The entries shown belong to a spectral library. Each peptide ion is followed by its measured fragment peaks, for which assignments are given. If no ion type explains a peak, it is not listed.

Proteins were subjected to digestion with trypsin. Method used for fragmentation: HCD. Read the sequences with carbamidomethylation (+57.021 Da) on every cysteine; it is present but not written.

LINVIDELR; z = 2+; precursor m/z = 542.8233
  m/z 158.092 | abundance 2 | ann y1-17
  m/z 175.119 | abundance 9 | ann y1
  m/z 186.124 | abundance 16 | ann internal-NV-28
  m/z 199.181 | abundance 81 | ann a2
  m/z 200.140 | abundance 1 | ann internal-IN-28
  m/z 214.119 | abundance 6 | ann internal-NV
  m/z 227.176 | abundance 21 | ann b2
  m/z 228.135 | abundance 7 | ann internal-IN
  m/z 243.135 | abundance 1 | ann internal-EL
  m/z 245.077 | abundance 1 | ann internal-DE
  m/z 271.176 | abundance 2 | ann y2-17
  m/z 288.203 | abundance 13 | ann y2
  m/z 327.202 | abundance 2 | ann internal-INV
  m/z 341.219 | abundance 18 | ann b3
  m/z 358.159 | abundance 3 | ann internal-IDE
  m/z 400.216 | abundance 1 | ann y3-17
  m/z 412.293 | abundance 2 | ann a4
  m/z 417.246 | abundance 14 | ann y3
  m/z 440.286 | abundance 2 | ann b4
  m/z 515.247 | abundance 2 | ann y4-17
  m/z 532.272 | abundance 16 | ann y4
  m/z 628.330 | abundance 1 | ann y5-17
  m/z 645.357 | abundance 45 | ann y5
  m/z 744.426 | abundance 21 | ann y6
  m/z 841.442 | abundance 13 | ann y7-17
  m/z 858.469 | abundance 100 | ann y7
  m/z 954.522 | abundance 2 | ann y8-17
  m/z 971.549 | abundance 9 | ann y8
P(correct): 99%

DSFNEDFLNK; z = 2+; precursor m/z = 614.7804
  m/z 129.103 | abundance 95 | ann y1-18
  m/z 130.087 | abundance 44 | ann y1-17
  m/z 147.113 | abundance 77 | ann y1
  m/z 175.072 | abundance 60 | ann a2
  m/z 185.055 | abundance 18 | ann b2-18
  m/z 200.139 | abundance 16 | ann internal-LN-28
  m/z 203.067 | abundance 33 | ann b2
  m/z 207.113 | abundance 30 | ann internal-SF-28
  m/z 226.083 | abundance 16 | ann internal-NE-18
  m/z 228.134 | abundance 13 | ann internal-LN
  m/z 235.110 | abundance 12 | ann internal-SF
  m/z 244.094 | abundance 54 | ann internal-NE
  m/z 244.127 | abundance 21 | ann y2-17
  m/z 261.156 | abundance 77 | ann y2
  m/z 262.118 | abundance 18 | ann internal-FN
  m/z 332.123 | abundance 16 | ann b3-18
  m/z 359.120 | abundance 21 | ann internal-NED
  m/z 374.240 | abundance 29 | ann y3
  m/z 521.307 | abundance 31 | ann y4
  m/z 636.335 | abundance 28 | ann y5
  m/z 765.385 | abundance 51 | ann y6
  m/z 862.401 | abundance 22 | ann y7-17
  m/z 879.419 | abundance 100 | ann y7
  m/z 1026.497 | abundance 25 | ann y8
P(correct): 99%

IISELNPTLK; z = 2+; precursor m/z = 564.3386
  m/z 129.103 | abundance 57 | ann y1-18
  m/z 130.087 | abundance 28 | ann y1-17
  m/z 147.113 | abundance 52 | ann y1
  m/z 199.181 | abundance 100 | ann a2
  m/z 227.177 | abundance 21 | ann b2
  m/z 242.187 | abundance 4 | ann y2-18
  m/z 260.198 | abundance 27 | ann y2
  m/z 314.209 | abundance 8 | ann b3
  m/z 440.288 | abundance 4 | ann y4-18
  m/z 458.299 | abundance 30 | ann y4
  m/z 572.341 | abundance 8 | ann y5
  m/z 685.426 | abundance 11 | ann y6
  m/z 814.467 | abundance 5 | ann y7
  m/z 901.501 | abundance 86 | ann y8
  m/z 1014.579 | abundance 14 | ann y9
P(correct): 99%

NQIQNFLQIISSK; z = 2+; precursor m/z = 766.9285
  m/z 226.081 | abundance 54 | ann b2-17
  m/z 243.109 | abundance 100 | ann b2
  m/z 321.177 | abundance 31 | ann y3
  m/z 339.166 | abundance 33 | ann b3-17
  m/z 356.194 | abundance 32 | ann b3
  m/z 434.265 | abundance 18 | ann y4
  m/z 547.345 | abundance 21 | ann y5
  m/z 675.407 | abundance 15 | ann y6
  m/z 788.490 | abundance 21 | ann y7
  m/z 935.556 | abundance 19 | ann y8
  m/z 1049.604 | abundance 18 | ann y9
  m/z 1050.602 | abundance 19 | ann y9 M+1
  m/z 1177.650 | abundance 41 | ann y10
  m/z 1290.741 | abundance 37 | ann y11
P(correct): 99%

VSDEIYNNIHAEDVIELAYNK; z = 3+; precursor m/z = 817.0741
  m/z 187.108 | abundance 65 | ann b2
  m/z 244.131 | abundance 24 | ann y2-17
  m/z 261.156 | abundance 92 | ann y2
  m/z 284.126 | abundance 44 | ann b3-18
  m/z 302.137 | abundance 43 | ann b3
  m/z 332.109 | abundance 86 | ann internal-SDE
  m/z 358.163 | abundance 28 | ann internal-DEI
  m/z 392.157 | abundance 24 | ann internal-YNN
  m/z 403.184 | abundance 30 | ann a4
  m/z 424.220 | abundance 71 | ann y3
  m/z 431.177 | abundance 61 | ann b4
  m/z 445.194 | abundance 31 | ann internal-SDEI
  m/z 495.256 | abundance 58 | ann y4
  m/z 505.241 | abundance 16 | ann internal-IYNN
  m/z 608.351 | abundance 35 | ann y5
  m/z 701.360 | abundance 30 | ann y12^2
  m/z 737.382 | abundance 46 | ann y6
  m/z 757.892 | abundance 18 | ann y13^2
  m/z 850.473 | abundance 28 | ann y7
  m/z 863.439 | abundance 21 | ann y15-17^2
  m/z 871.937 | abundance 34 | ann y15^2
  m/z 944.965 | abundance 14 | ann y16-17^2
  m/z 949.530 | abundance 13 | ann y8
  m/z 953.474 | abundance 85 | ann y16^2
  m/z 1010.015 | abundance 29 | ann y17^2
  m/z 1064.557 | abundance 22 | ann y9
  m/z 1065.547 | abundance 13 | ann y18-18^2
  m/z 1074.535 | abundance 17 | ann y18^2
  m/z 1132.045 | abundance 34 | ann y19^2
  m/z 1167.060 | abundance 13 | ann y20-17^2
  m/z 1175.571 | abundance 46 | ann y20^2
  m/z 1193.610 | abundance 33 | ann y10
  m/z 1264.639 | abundance 67 | ann y11
  m/z 1401.698 | abundance 100 | ann y12
P(correct): 99%